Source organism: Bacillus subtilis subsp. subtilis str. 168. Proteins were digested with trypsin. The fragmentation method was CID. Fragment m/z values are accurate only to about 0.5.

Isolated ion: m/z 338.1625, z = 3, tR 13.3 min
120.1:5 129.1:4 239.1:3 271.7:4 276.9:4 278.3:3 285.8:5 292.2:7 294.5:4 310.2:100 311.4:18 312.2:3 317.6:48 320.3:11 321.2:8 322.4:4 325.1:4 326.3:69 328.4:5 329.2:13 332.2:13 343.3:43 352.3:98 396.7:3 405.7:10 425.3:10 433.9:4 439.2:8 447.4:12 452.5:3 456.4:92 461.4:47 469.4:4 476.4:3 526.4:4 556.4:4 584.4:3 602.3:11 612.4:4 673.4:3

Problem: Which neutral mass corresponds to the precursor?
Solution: From (m/z − 1.00728) × 3 we get 1011.466 Da.

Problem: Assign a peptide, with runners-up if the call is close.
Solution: TTHFTDYK
Confidence: confident, 99%

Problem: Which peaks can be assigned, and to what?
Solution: 310.2 is y2; 352.3 is b6++; 456.4 is y7++; 343.3 is b6-H2O++; 332.2 is parent-H2O+++; 447.4 is y7-H2O++; 425.3 is y3; 405.7 is y6++; 292.2 is y2-H2O; 120.1 is Imm-F; 129.1 is y1-H2O; 526.4 is y4; 433.9 is b7++; 673.4 is y5